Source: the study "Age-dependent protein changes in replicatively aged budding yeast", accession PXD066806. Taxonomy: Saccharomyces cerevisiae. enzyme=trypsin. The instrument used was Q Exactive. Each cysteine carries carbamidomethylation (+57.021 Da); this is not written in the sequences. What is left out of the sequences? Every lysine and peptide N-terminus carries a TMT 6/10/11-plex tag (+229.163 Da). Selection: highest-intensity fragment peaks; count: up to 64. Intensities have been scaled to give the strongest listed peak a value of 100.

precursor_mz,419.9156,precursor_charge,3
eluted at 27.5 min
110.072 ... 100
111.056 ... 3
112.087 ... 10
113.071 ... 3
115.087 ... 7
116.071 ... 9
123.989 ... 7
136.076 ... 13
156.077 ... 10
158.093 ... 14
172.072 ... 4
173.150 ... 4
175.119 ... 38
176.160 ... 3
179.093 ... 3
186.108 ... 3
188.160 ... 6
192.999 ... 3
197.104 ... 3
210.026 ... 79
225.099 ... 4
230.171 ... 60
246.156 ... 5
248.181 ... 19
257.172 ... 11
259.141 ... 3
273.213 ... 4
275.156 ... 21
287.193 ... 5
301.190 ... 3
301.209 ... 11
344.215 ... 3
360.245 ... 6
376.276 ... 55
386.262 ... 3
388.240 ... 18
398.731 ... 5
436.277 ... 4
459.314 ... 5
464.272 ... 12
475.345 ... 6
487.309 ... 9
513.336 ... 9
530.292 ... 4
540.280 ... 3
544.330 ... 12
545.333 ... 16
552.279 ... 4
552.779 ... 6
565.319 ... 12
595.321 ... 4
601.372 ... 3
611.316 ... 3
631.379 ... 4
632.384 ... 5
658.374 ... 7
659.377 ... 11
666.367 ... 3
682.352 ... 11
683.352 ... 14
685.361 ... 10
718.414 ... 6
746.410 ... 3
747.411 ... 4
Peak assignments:
mz,ion
110.072,imm. H
230.171,intact tag
257.172,y2(2+)
287.193,b1
360.245,a2
376.276,y1
388.240,b2
459.314,a3
487.309,b3
513.336,y2
544.330,b4
658.374,b5
Leading candidate: GTVGNSHK, 0.99
PTMs: only the fixed ones | Share of listed intensity explained: 40% | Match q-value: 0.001 | Measured neutral mass: 1256.725 Da